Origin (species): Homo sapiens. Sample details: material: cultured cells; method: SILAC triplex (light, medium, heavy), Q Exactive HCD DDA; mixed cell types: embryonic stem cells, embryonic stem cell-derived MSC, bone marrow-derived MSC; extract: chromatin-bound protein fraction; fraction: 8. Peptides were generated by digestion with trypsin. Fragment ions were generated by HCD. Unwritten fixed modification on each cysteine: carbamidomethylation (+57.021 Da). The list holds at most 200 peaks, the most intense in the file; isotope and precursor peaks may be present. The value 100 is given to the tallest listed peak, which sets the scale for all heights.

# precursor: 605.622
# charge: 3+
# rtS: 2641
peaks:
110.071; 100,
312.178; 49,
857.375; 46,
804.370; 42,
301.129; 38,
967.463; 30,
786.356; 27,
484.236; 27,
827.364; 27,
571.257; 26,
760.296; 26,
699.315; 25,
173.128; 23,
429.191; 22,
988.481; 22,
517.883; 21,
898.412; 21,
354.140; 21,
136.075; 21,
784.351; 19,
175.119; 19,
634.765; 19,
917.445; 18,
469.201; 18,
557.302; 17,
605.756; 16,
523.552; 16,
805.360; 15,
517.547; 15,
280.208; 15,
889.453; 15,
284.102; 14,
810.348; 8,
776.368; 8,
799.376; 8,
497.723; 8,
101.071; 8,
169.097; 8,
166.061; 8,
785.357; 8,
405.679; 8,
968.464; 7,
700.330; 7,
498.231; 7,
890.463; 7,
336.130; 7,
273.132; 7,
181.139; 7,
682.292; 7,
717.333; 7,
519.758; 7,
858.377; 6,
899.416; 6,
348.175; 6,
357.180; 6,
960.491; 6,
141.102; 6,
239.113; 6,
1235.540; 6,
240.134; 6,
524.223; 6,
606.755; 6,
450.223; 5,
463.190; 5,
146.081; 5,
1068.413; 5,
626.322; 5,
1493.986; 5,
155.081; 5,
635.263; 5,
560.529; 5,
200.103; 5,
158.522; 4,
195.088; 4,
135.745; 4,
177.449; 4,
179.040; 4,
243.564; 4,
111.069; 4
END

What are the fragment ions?
Imm-H at 110.071; y2+ at 312.178; b7+ at 804.370; b7-H2O+ at 786.356; y7+ at 827.364; y5+ at 571.257; y6+ at 699.315; b9+ at 988.481; y8+ at 898.412; y1+ at 175.119; b8+ at 917.445; b5+ at 557.302; a8+ at 889.453; y7-NH3+ at 810.348; a7+ at 776.368; Imm-Q at 101.071; y7-NH3++ at 405.679; a8+ isotope at 890.463; y6-NH3+ at 682.292; b6+ at 717.333; y8+ isotope at 899.416; a9+ at 960.491; b8-H2O++ at 450.223; int. AQ at 200.103

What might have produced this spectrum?
1. RISEACSLAQQSGDHR [almost certain, 99%]